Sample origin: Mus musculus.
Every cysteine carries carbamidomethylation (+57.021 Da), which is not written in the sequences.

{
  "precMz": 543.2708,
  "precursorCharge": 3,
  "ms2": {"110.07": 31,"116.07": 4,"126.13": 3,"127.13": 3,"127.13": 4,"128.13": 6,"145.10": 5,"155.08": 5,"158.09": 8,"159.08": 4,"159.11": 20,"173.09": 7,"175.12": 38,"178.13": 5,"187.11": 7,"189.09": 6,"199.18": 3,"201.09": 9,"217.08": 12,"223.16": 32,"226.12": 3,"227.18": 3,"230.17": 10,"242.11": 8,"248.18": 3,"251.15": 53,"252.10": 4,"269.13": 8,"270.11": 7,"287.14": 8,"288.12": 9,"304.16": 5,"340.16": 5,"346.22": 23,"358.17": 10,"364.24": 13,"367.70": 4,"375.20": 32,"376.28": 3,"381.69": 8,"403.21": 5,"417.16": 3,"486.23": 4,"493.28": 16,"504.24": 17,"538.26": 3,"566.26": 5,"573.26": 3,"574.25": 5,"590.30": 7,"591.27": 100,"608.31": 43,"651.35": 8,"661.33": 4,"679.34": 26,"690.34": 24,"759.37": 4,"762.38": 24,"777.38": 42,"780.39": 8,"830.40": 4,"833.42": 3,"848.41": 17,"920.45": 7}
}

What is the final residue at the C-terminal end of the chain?
Arginine, i.e. R.

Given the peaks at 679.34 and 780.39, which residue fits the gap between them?
The separation is 101.05, consistent with threonine (T) at residue mass 101.05.

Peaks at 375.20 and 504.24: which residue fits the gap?
The distance between the peaks is 129.04, which fits the residue mass of glutamate (E), 129.04.

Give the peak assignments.
110.07 is imm H, 145.10 is int(AT-CO), 155.08 is int(AT-H2O), 158.09 is y1-NH3, 159.08 is int(AS), 159.11 is int(SV-CO), 173.09 is int(AT), 175.12 is y1, 187.11 is int(SV), 189.09 is int(SE-CO), 199.18 is int(LL-CO), 201.09 is int(EA), 217.08 is int(SE), 223.16 is a2, 227.18 is int(LL), 251.15 is b2, 270.11 is int(N(deam)AT-H2O), 287.14 is y2-NH3, 288.12 is int(N(deam)AT), 304.16 is y2, 346.22 is b3-H2O, 358.17 is y3-NH3, 364.24 is b3, 375.20 is y3, 381.69 is b7-H2O++, 417.16 is int(EN(deam)AT), 486.23 is y4-H2O, 493.28 is b4, 504.24 is y4, 573.26 is y5-H2O, 574.25 is y5-NH3, 590.30 is b5-H2O, 591.27 is y5, 608.31 is b5, 651.35 is a6, 661.33 is b6-H2O, 679.34 is b6, 690.34 is y6, 759.37 is y7-H2O, 762.38 is b7-H2O, 777.38 is y7, 780.39 is b7, 830.40 is y8-H2O, 833.42 is b8-H2O, 848.41 is y8, 920.45 is b9-H2O

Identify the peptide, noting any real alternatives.
HLLEN(deam)ATASVSEAER
Match confidence: firm, 99%